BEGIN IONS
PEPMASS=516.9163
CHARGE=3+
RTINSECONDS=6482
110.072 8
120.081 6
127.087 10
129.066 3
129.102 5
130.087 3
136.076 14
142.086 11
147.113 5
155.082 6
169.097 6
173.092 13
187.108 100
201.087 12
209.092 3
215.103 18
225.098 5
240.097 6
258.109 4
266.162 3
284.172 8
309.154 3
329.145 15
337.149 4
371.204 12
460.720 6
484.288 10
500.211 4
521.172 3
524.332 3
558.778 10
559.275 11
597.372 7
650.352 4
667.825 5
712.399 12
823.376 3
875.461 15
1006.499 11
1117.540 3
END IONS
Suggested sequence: DVAEQMYDILSHK
Probability: 99%
Lower-ranked matches: none found
Mods: none | Precursor mass error: -1.2 ppm | Explained intensity: 81% | Bond coverage: 9 of 12 | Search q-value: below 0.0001 | From protein: ADP-ribosylation factor-related protein 1 (NEMVEDRAFT_v1g79420, A7REZ8) | Species: Nematostella vectensis | Neutral mass: 1547.727 Da
Peak labels: 147.113 = y(1), 284.172 = y(2), 371.204 = y(3), 484.288 = y(4), 597.372 = y(5), 712.399 = y(6), 875.461 = y(7), 1006.499 = y(8), 667.825 = y(11)(2+), 215.103 = b(2), 129.102 = y(1)-H2O, 130.087 = y(1)-NH3, 266.162 = y(2)-H2O, 1117.540 = y(9)-NH3, 558.778 = y(9)-H2O(2+), 559.275 = y(9)-NH3(2+), 187.108 = a(2), 173.092 = int AE-CO, 201.087 = int AE, 225.098 = int SH, 240.097 = int EQ-H2O, 258.109 = int EQ, 329.145 = int AEQ, 110.072 = imm. H, 136.076 = imm. Y

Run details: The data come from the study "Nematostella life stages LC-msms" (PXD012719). Organism: Nematostella vectensis. Protein digestion was performed with trypsin. Mass spectrometer Q Exactive, fragmentation HCD.